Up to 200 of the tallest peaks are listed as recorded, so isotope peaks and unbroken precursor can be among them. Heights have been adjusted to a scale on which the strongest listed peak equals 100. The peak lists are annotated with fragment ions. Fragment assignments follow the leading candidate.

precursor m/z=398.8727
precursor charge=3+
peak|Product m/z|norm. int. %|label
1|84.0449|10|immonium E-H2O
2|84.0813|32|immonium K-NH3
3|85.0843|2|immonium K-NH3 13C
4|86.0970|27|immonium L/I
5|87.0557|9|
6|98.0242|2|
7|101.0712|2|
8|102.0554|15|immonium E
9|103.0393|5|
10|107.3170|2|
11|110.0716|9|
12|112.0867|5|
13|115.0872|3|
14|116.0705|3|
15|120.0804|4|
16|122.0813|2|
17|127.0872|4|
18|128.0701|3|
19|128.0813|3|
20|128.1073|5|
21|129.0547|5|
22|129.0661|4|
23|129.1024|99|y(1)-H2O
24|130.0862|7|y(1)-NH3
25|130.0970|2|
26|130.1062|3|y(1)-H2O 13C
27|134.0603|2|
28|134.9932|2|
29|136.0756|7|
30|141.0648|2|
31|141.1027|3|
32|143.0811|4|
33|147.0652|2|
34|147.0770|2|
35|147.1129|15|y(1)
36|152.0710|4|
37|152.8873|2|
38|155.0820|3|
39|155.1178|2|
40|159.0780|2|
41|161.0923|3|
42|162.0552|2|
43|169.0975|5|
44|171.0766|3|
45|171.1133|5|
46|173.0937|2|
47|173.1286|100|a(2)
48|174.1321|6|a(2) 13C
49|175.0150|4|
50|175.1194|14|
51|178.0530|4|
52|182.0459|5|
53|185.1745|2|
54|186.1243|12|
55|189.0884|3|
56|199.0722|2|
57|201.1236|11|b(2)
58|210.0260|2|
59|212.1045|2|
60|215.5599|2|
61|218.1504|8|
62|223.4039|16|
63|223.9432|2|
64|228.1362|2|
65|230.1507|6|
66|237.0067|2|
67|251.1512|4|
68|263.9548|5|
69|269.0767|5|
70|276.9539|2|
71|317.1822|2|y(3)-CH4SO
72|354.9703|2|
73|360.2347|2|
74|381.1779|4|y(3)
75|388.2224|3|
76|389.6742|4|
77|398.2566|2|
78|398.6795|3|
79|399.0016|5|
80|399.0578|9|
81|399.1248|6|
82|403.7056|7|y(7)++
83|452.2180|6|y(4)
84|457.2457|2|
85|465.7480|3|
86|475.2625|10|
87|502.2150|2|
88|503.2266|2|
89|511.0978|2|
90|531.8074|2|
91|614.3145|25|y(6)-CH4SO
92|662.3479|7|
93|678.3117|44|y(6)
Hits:
1) SISTKPEAM[+15.9949]SK | 0.98
Modified residues: oxidation on M9; Error: +0.1 ppm; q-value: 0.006; Protein: S-methyl-5'-thioadenosine phosphorylase (MEU1, Q07938); Location: 313-323; Organism: Saccharomyces cerevisiae; Residues the ladder does not order: S1-I2, S3-T4, P6-E7, M9-S10

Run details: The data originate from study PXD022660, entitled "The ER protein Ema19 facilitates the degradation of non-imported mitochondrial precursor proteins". The study's record names Chlamydomonas reinhardtii and Saccharomyces cerevisiae. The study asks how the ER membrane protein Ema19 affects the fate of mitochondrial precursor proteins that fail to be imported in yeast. Experimental condition: material: cell lysate; medium: full medium with 2% glucose; extract: GFP-Trap co-immunoprecipitation, on-bead tryptic digest. Proteins were proteolysed with trypsin. These spectra were measured on Q Exactive HF. The peak lists were processed by MaxQuant, which moves fragments of known charge to their 1+ m/z.